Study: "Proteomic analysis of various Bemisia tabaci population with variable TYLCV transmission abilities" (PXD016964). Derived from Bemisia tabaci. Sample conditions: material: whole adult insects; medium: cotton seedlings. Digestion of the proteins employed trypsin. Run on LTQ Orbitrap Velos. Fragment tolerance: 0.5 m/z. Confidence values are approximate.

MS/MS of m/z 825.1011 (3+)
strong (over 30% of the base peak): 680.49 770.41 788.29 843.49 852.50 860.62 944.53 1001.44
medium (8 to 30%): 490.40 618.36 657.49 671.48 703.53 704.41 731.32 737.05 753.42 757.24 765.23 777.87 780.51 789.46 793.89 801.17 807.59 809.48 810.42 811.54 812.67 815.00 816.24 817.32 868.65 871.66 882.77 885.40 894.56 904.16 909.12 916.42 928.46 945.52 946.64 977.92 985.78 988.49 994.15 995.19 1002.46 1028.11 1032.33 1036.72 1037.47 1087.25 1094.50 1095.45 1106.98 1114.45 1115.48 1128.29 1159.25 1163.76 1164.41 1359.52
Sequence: LGSQVTAIEFQNAIGGVGIDGEVAK (strong)
Elemental formula: C108H177N29O37 | Share of listed intensity explained: 44% | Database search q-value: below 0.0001 | Protein: Dihydrolipoyl dehydrogenase (BEMITA_LOCUS11262, A0A7S5HGS6) | Organism: Bemisia tabaci | Order not fixed by the main ion series: L1-V5, T6-A7, E9-A13, D20-K25
Assignments: y6+ (618.36) | b13++ (680.49) | y7+ (731.32) | b14++ (737.05) | b8+ (770.41) | y8+ (788.29) | y8+ iso1 (789.46) | b16++ (793.89) | b17++ (843.49) | y17++ (852.50) | y18++ (909.12) | b19++ (928.46) | y10+ or y19++ (944.53) | y20++ (995.19) | y11+ (1001.44) | y11+ iso1 (1002.46) | y12+ (1114.45) | y12+ iso1 (1115.48)